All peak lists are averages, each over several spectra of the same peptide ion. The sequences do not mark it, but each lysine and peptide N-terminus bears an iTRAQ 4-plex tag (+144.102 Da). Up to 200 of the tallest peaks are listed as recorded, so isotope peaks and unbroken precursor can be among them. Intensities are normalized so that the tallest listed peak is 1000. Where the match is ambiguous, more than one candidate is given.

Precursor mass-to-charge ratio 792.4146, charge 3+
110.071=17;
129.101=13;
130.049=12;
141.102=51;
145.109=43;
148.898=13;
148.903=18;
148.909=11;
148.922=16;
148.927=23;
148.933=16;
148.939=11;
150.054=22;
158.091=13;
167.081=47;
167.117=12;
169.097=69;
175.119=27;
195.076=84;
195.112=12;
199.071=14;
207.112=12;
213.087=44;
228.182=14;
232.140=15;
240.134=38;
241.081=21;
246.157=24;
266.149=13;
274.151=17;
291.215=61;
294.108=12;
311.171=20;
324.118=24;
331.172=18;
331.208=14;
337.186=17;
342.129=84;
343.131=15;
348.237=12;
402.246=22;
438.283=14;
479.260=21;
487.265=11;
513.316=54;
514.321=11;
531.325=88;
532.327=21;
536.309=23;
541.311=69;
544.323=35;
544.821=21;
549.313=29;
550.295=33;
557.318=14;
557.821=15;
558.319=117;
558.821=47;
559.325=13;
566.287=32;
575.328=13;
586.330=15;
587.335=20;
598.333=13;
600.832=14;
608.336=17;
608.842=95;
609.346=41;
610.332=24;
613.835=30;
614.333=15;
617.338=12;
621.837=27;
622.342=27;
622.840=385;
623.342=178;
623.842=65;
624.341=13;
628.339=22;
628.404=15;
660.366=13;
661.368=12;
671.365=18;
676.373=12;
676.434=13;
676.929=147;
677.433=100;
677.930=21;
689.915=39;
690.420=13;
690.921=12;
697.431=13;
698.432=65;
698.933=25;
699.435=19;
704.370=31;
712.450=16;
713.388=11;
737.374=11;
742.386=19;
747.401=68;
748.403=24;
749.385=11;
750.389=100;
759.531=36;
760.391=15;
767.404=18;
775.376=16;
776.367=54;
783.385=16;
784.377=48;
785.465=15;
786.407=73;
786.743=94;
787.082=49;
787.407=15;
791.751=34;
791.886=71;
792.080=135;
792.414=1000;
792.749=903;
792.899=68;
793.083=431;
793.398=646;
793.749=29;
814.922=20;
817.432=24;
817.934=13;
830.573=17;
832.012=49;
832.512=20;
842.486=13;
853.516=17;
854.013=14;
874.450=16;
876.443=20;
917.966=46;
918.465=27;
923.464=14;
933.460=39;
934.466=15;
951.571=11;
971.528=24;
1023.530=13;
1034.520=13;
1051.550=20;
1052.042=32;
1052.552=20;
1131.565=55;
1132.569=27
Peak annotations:
m/z 175.119: y1
m/z 232.140: y2
m/z 331.208: y3
m/z 531.325: y5
m/z 660.366: y6
m/z 747.401: y7
m/z 876.443: y8
m/z 933.460: y9
m/z 1034.520: y10
m/z 1131.565: y11
m/z 566.287: y11++
m/z 817.432: y14++
m/z 874.450: y15++
m/z 917.966: y16++
m/z 1051.550: y19++
m/z 274.151: b1
m/z 331.172: b2
m/z 541.311: b4
m/z 628.339: b5
m/z 742.386: b6
m/z 558.319: b8++
m/z 622.840: b9++
m/z 671.365: b10++
m/z 814.922: b13++
m/z 158.091: y1-NH3
m/z 513.316: y5-H2O
m/z 610.332: b5-H2O
m/z 549.313: b8-H2O++
m/z 613.835: b9-H2O++
m/z 246.157: a1
m/z 786.407: precursor-H2O+++
m/z 792.414: precursor+++
m/z 402.246: int KE
m/z 575.328: int SNTK
m/z 617.338: int NTKE
m/z 785.465: int PISNTK
m/z 145.109: whole tag
m/z 514.321: y5-H2O 13C
m/z 532.327: y5 13C
m/z 558.821: b8++ 13C
m/z 559.325: b8++ 13C2
m/z 614.333: b9-H2O++ 13C
m/z 623.342: b9++ 13C
m/z 623.842: b9++ 13C2
m/z 624.341: b9++ 13C3
m/z 748.403: y7 13C
m/z 786.743: precursor-H2O+++ 13C
m/z 787.082: precursor-H2O+++ 13C2
m/z 787.407: precursor-H2O+++ 13C3
m/z 792.749: precursor+++ 13C
m/z 793.083: precursor+++ 13C2
m/z 817.934: y14++ 13C
m/z 918.465: y16++ 13C
m/z 934.466: y9 13C
m/z 1052.042: y19++ 13C
m/z 1052.552: y19++ 13C2
m/z 1132.569: y11 13C
Peptide matches: {"EGPISNTKEPTGESESLVGR": 0.99}
Modifications: only the fixed ones
Molecular formula: C94[13C]6H167N27[15N]2O37
Theoretical neutral mass: 2374.2220 Da
Bonds covered: 16 of 19

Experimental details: Sample source (organism): Plasmodium falciparum. These are HCD spectra.